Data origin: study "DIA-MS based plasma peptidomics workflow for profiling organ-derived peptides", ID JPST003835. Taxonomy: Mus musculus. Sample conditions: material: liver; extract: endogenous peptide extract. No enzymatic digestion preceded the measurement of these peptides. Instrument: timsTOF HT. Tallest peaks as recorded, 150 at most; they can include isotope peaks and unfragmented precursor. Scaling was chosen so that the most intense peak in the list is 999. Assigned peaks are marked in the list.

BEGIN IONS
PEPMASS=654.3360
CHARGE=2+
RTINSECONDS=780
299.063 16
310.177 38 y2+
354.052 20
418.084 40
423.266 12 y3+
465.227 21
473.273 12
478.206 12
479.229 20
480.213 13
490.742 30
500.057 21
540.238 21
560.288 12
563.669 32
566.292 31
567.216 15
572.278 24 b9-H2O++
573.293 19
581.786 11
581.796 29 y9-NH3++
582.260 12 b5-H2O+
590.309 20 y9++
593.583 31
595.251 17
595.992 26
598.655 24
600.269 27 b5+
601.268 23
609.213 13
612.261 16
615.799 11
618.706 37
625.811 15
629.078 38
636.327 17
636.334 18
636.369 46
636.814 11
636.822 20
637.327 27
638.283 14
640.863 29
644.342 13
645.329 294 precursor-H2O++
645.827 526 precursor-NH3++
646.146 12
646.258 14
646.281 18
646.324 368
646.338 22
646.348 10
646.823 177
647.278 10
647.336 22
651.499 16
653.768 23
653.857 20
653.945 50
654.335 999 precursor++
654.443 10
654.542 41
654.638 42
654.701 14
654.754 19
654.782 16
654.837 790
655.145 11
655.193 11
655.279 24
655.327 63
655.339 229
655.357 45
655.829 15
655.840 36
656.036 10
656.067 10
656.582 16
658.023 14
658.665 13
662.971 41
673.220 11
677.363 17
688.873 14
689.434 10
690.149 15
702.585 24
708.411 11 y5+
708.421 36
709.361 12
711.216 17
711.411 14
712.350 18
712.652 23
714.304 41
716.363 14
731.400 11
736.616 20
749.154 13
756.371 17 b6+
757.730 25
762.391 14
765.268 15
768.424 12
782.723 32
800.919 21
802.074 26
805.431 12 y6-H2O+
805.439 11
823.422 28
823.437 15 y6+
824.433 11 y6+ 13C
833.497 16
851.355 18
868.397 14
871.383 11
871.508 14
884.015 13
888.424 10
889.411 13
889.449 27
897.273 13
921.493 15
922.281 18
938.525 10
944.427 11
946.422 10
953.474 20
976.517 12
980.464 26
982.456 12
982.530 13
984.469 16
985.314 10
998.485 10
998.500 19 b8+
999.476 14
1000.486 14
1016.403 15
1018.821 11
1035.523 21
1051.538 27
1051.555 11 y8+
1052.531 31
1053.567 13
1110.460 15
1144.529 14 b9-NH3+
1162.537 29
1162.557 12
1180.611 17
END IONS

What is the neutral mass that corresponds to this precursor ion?
Multiplying (m/z − 1.00728) by 2 gives a neutral mass of 1306.657 Da.

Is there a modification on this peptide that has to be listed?
No, none to report.

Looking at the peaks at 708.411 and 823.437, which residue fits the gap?
A gap of 115.026 fits aspartate (D), residue mass 115.027.

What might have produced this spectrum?
- QQDLDRELYK, 90%